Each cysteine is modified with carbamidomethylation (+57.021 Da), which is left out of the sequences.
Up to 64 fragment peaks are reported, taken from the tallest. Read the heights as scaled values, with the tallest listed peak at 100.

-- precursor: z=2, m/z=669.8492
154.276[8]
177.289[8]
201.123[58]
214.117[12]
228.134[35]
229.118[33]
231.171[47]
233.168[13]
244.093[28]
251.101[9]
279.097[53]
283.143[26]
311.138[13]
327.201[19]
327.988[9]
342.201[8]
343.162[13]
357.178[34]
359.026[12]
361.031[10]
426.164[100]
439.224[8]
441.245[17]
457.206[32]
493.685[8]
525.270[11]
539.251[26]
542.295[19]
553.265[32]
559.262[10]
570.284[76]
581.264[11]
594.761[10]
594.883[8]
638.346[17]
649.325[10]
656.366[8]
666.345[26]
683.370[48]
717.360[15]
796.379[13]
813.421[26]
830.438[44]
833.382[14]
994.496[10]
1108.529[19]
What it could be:
1) INVNEIFYDLV 99%
PTMs: none | Formula: C63H95N13O19 | Order taken from the database: I1-N2, Y8-D9, L10-V11
Marked peaks:
154.276[8] (?)
177.289[8] (?)
201.123[58] (?)
214.117[12] (?)
228.134[35] (b2)
229.118[33] (?)
231.171[47] (y2)
233.168[13] (?)
244.093[28] (?)
251.101[9] (?)
279.097[53] (?)
283.143[26] (?)
311.138[13] (?)
327.201[19] (b3)
327.988[9] (?)
342.201[8] (?)
343.162[13] (int VNE)
357.178[34] (int NEI)
359.026[12] (?)
361.031[10] (?)
426.164[100] (int FYD)
439.224[8] (?)
441.245[17] (b4)
457.206[32] (int NVNE)
493.685[8] (?)
525.270[11] (?)
539.251[26] (int IFYD)
542.295[19] (a5)
553.265[32] (b5-NH3)
559.262[10] (?)
570.284[76] (b5)
581.264[11] (?)
594.761[10] (?)
594.883[8] (?)
638.346[17] (?)
649.325[10] (?)
656.366[8] (?)
666.345[26] (b6-NH3)
683.370[48] (b6)
717.360[15] (?)
796.379[13] (?)
813.421[26] (?)
830.438[44] (b7)
833.382[14] (?)
994.496[10] (?)
1108.529[19] (b9)

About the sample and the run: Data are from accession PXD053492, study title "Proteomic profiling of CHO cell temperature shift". Species: Cricetulus griseus. The sample: strain: CHO-K1 (monoclonal antibody producing); material: cells; medium: SFM-II; treatment: 37 °C (no shift). The enzyme used for digestion was trypsin. Measured on Orbitrap Eclipse (HCD).